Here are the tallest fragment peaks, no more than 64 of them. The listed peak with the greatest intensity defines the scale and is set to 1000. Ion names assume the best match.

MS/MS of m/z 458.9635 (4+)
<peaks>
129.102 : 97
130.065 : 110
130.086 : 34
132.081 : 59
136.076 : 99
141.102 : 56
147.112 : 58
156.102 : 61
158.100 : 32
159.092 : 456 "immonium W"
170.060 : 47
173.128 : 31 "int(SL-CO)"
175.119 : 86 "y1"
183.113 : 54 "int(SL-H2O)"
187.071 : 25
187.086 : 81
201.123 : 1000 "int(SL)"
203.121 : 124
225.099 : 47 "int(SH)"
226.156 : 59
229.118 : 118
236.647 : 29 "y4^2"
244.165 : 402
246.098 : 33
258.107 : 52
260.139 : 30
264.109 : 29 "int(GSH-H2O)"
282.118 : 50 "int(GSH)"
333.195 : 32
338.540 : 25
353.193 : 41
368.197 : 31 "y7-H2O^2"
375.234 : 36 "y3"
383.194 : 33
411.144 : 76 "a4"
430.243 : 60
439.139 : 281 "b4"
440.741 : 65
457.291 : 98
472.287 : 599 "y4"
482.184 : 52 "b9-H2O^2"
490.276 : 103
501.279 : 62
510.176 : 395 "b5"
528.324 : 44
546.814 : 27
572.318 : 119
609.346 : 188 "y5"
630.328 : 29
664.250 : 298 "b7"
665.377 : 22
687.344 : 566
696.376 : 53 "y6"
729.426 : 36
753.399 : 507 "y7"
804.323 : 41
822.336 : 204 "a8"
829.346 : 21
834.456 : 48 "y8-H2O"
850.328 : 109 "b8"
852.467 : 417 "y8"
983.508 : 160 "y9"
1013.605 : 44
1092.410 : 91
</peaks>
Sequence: C(pyrocam)GTHAPGWMVGSHPSLR - moderate, 70%
Neutral mass: 1831.825 Da

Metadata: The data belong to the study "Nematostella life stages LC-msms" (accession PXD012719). The biological material was derived from Nematostella vectensis. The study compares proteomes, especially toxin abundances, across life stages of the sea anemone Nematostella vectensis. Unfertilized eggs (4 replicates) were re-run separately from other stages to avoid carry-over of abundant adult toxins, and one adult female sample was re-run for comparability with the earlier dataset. The digestion used trypsin. What were the spectra measured on? Q Exactive. Fragments with a clear isotope pattern were recalculated as singly charged ions.